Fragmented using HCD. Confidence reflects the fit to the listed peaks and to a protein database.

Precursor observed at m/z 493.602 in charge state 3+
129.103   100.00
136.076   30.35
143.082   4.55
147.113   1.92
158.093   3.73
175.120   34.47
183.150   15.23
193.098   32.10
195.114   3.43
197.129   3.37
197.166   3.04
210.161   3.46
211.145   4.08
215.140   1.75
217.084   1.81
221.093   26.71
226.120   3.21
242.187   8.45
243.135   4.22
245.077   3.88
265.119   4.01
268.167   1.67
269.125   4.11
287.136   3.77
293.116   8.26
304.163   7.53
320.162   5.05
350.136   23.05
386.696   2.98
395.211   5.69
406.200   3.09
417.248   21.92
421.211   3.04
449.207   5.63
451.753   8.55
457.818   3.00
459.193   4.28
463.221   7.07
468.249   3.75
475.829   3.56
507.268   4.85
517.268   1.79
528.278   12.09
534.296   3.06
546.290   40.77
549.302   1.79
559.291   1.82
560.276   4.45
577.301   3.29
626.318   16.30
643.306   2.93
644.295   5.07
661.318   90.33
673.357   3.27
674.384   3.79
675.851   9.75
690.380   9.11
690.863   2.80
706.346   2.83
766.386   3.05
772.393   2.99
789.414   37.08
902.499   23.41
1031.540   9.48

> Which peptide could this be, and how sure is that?
KVGYELKDEIER
Posterior probability: 99%
Could also be: nothing close

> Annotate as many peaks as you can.
136.076 → immonium Y
158.093 → y1-NH3
175.120 → y1
193.098 → internal GY-CO
210.161 → b2-H2O
211.145 → b2-NH3
215.140 → internal EL-CO
217.084 → internal DE-CO
221.093 → internal GY
242.187 → internal LK
243.135 → internal EL
245.077 → internal DE
265.119 → internal YE-CO
268.167 → b3-NH3
287.136 → y2-NH3
293.116 → internal YE
304.163 → y2
320.162 → internal VGY
350.136 → internal GYE
386.696 → y6-NH3++
395.211 → y6++
406.200 → internal YEL
417.248 → y3
449.207 → internal VGYE
451.753 → y7++
463.221 → internal GYEL
507.268 → y8-H2O++
528.278 → y4-H2O
534.296 → internal YELK
546.290 → y4
549.302 → a5
559.291 → b5-H2O
560.276 → b5-NH3
577.301 → b5
626.318 → y10++
643.306 → y5-H2O
644.295 → y5-NH3
661.318 → y5
673.357 → b6-NH3
675.851 → y11++
690.380 → b6
772.393 → y6-NH3
789.414 → y6
902.499 → y7
1031.540 → y8

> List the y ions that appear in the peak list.
y1, y2, y3, y4, y5, y6, y7, y8, y10 and y11.